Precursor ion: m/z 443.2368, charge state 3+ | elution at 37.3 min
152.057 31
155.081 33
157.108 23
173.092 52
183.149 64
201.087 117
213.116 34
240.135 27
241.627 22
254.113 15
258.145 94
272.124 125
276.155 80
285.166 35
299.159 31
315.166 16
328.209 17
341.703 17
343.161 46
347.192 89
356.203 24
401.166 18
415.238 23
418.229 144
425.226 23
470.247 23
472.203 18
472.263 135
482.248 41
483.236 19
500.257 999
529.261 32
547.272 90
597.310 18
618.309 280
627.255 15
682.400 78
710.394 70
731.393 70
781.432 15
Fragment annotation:
y2 276.155
y3 347.192
y4 418.229
y5 547.272
y6 618.309
y7 731.393
b2 285.166
b3 356.203
b5 500.257
b6 597.310
b6++ 299.159
b7 710.394
b8 781.432
y2-H2O 258.145
y5-H2O 529.261
b4-H2O 425.226
b4-H2O++ 213.116
b5-H2O 482.248
b5-NH3 483.236
b5-H2O++ 241.627
a3 328.209
a5 472.263
a7 682.400
GP internal 155.081
AE-CO internal 173.092
AE internal 201.087
AEA-H2O internal 254.113
AEA internal 272.124
AEAA internal 343.161
EAAE internal 401.166
Ranking:
* RQASGPIAEAAEK	99%
Mods: none; Formula: C55H94N18O20; Mass error: -0.5 ppm; Bond coverage: 9 of 12; Taxon: Ruegeria pomeroyi; Order not fixed by the main ion series: R1-Q2, S4-G5, E12-K13

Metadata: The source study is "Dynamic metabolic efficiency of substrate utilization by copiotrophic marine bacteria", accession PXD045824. The study's record names Alteromonas macleodii and Ruegeria pomeroyi DSS-3. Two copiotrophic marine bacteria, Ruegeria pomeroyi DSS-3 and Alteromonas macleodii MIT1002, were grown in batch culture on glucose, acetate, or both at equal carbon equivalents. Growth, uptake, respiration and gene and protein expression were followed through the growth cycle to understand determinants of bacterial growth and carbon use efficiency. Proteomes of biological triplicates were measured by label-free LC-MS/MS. Recorded for this sample: strain: DSS-3; material: cells; medium: glucose + acetate. The digest was prepared with trypsin. MS/MS acquired on Orbitrap Fusion.